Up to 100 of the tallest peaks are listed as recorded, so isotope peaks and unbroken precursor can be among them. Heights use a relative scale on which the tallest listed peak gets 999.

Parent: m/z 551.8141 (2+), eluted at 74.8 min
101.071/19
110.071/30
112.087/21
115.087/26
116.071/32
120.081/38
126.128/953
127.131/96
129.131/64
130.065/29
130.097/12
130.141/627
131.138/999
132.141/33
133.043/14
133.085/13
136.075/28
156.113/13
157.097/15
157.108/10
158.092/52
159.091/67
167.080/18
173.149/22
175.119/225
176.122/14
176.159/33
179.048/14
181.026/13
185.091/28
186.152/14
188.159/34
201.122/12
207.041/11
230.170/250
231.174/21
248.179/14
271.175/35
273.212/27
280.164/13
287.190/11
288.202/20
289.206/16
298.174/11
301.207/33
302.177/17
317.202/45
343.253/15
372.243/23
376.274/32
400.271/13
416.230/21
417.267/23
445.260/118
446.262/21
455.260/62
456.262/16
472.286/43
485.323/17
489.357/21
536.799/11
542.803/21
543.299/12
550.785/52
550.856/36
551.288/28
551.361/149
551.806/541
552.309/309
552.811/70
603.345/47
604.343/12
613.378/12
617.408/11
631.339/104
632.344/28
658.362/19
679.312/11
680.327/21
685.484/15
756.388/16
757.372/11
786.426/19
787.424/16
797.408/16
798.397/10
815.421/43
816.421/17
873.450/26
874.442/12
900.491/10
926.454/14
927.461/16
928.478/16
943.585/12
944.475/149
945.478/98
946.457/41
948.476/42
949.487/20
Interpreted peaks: y1 = 175.119, y2 = 288.202, y4 = 472.286, y5 = 658.362, y6 = 786.426, b1 = 317.202, b2 = 445.260, b3 = 631.339, b5 = 815.421, y1-H2O = 157.108, y1-NH3 = 158.092, y2-NH3 = 271.175, y4-NH3 = 455.260, b5-H2O = 797.408, b5-NH3 = 798.397, a2 = 417.267, a3 = 603.345, a5 = 787.424, p-H2O++ = 542.803, int PSI-H2O = 280.164, int PSI = 298.174, immonium Q = 101.071, immonium R-NH3 = 112.087, immonium W = 159.091, whole tag = 230.170, tag reporter = 126.128, tag reporter = 127.131, tag reporter = 129.131, tag reporter = 130.141, tag reporter = 131.138, tag reporter isotope = 132.141, y1 isotope = 176.122, whole tag isotope = 231.174, b2 isotope = 446.262, y4-NH3 isotope = 456.262, a3 isotope = 604.343, b3 isotope = 632.344, b5 isotope = 816.421
Ranking:
- [TMT6plex]-SQWPSIR, 0.95
Formula: C47[13C]4H80N13[15N]O13
Matched intensity: 63%
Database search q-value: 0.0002
Peptide ends: one end was not made by the enzyme

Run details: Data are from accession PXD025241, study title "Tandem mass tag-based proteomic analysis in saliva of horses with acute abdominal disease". The sample was obtained from Equus caballus. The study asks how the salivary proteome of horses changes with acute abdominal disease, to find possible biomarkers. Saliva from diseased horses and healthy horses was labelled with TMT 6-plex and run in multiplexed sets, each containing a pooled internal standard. Sample conditions: material: saliva; mixed conditions: acute abdominal disease and healthy horses with pooled internal standard. The protein sample was treated with trypsin for digestion. Spectra were acquired on Q Exactive Plus.